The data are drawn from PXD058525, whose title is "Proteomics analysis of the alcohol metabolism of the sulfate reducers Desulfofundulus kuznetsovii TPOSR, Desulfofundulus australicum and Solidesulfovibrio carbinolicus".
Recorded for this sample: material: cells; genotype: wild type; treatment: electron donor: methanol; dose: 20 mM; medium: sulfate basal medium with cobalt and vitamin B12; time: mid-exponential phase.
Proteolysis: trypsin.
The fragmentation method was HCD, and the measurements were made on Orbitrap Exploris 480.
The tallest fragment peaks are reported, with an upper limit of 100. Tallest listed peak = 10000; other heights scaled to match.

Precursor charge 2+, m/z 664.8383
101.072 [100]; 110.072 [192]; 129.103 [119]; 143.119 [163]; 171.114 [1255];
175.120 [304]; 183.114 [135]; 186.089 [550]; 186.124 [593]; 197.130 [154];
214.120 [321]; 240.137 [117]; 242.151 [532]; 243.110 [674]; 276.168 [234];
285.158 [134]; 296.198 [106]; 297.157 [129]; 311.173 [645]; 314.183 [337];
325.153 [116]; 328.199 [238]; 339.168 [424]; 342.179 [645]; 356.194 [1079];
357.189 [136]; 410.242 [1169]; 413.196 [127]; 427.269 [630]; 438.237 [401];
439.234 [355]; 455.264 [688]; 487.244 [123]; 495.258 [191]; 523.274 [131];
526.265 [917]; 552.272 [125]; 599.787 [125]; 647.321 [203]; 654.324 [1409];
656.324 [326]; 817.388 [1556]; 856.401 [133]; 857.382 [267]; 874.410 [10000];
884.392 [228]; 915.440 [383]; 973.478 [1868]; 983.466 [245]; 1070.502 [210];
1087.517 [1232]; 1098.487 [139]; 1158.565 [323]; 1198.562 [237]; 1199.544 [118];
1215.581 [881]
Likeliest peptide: LGANVGYQSYTR
Estimated confidence: 0.99
Mods: none; Theoretical neutral mass: 1327.6521 Da; Precursor mass error: +7.5 ppm; Explained intensity: 85%; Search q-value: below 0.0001; Residues whose order the peaks leave open: none
Peak assignments: 175.120: y1 | 276.168: y2 | 439.234: y3 | 526.265: y4 | 654.324: y5 | 817.388: y6 | 874.410: y7 | 973.478: y8 | 487.244: y8++ | 1087.517: y9 | 1158.565: y10 | 1215.581: y11 | 171.114: b2 | 242.151: b3 | 356.194: b4 | 455.264: b5 | 856.401: y7-H2O | 857.382: y7-NH3 | 1070.502: y9-NH3 | 1198.562: y11-NH3 | 599.787: y11-NH3++ | 339.168: b4-NH3 | 438.237: b5-NH3 | 495.258: b6-NH3 | 143.119: a2 | 328.199: a4 | 427.269: a5 | 656.324: p-NH3++ | 186.089: internal-AN | 186.124: internal-NV-CO | 214.120: internal-NV | 243.110: internal-GAN | 285.158: internal-ANV | 342.179: internal-GANV | 101.072: imm. Q